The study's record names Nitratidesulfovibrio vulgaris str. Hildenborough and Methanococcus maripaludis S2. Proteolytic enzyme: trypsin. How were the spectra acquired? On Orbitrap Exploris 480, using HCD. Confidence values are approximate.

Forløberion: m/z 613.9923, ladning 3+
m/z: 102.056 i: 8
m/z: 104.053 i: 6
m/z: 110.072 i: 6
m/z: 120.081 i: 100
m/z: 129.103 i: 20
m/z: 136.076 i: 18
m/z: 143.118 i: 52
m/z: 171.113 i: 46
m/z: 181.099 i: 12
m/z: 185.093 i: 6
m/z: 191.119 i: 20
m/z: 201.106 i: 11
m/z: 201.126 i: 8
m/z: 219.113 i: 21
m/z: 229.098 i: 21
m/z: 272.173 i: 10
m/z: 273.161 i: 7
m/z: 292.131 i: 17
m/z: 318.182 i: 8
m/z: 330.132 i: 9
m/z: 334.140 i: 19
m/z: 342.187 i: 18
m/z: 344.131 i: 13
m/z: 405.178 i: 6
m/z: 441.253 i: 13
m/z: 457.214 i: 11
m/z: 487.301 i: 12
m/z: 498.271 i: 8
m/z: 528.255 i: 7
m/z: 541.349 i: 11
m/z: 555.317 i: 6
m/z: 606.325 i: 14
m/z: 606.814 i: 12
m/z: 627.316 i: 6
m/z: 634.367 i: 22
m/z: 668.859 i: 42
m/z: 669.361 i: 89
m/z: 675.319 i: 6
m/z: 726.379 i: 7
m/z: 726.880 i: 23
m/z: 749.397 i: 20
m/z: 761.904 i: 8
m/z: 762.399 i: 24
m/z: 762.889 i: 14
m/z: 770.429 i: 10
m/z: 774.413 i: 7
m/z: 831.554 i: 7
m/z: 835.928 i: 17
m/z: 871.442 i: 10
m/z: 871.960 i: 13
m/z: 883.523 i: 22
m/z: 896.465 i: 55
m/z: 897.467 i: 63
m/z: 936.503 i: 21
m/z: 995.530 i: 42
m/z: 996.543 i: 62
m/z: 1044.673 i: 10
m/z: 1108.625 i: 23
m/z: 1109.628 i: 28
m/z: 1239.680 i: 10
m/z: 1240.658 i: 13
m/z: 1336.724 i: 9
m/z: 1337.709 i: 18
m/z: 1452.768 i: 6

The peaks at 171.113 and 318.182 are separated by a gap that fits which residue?
Measured gap 147.069 versus residue mass 147.068: a match to phenylalanine (F).

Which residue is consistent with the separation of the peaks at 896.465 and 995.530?
It works out to 99.065, which fits valine (V) (residue mass 99.068).

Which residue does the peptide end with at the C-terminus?
Residue: arginine (R).

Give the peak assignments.
y2 272.17, y4 487.30, y5 634.37, y6 749.40, y7 896.47, y8 995.53, y8++ 498.27, y9 1108.63, y10 1239.68, y11 1336.72, y11++ 668.86, y12++ 726.38, y13++ 761.90, b2 171.11, b3 318.18, a2 143.12, internal FAD 334.14, internal PML 342.19, internal DPM 344.13, internal AFAD 405.18, internal PMLV 441.25, internal DPML 457.21, immonium M 104.05, immonium F 120.08, y7 iso1 897.47, y9 iso1 1109.63

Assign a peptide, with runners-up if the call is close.
VAFADPMLVFDFSKPR
How sure: firm, 99%
Lower-ranked matches: none close

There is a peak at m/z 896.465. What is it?
m/z 896.465 corresponds to y7, i.e. the last 7 residues (FDFSKPR), charge 1+.

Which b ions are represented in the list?
b2 and b3.

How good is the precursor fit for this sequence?
The calculated m/z comes out at 613.9869, for an error of +8.8 ppm.